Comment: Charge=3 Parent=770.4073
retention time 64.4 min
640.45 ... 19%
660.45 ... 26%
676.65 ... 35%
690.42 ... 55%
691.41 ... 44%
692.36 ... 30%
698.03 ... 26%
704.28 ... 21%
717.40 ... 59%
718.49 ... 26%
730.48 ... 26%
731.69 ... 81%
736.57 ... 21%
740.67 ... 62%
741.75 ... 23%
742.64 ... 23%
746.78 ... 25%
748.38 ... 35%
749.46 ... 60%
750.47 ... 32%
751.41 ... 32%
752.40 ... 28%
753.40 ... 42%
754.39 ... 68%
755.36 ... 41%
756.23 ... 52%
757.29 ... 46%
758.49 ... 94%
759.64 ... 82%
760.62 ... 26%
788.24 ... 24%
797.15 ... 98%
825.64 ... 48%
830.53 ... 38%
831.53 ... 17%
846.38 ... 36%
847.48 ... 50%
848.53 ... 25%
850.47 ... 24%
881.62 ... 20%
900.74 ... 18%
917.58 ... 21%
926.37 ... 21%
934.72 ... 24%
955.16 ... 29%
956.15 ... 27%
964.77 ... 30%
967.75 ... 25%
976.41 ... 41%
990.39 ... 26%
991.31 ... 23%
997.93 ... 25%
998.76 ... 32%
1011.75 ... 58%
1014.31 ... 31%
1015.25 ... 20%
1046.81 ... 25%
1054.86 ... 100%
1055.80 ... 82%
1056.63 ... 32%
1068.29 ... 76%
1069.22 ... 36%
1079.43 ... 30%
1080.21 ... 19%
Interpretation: HTLAAGDAGALSDVTVIGDSVALR
Posterior probability: 80%
Could also be: another sequence or form (20%)
Annotated peaks: 640.45 [b14²⁺] | 660.45 [y6] | 717.40 [y7] | 718.49 [y7 iso1] | 740.67 [b16²⁺] | 758.49 [y15²⁺] | 797.15 [b17²⁺] | 825.64 [b18²⁺] | 830.53 [y8] | 831.53 [y8 iso1] | 926.37 [b20²⁺] | 1011.75 [b22²⁺] | 1068.29 [b23²⁺]

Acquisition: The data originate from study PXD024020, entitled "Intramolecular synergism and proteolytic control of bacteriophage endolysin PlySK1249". The study's record names Streptococcus agalactiae FSL S3-026 and Streptococcus dysgalactiae subsp. equisimilis SK1249. Digestion enzyme: trypsin. Expect fragment mass errors of up to 0.5 m/z.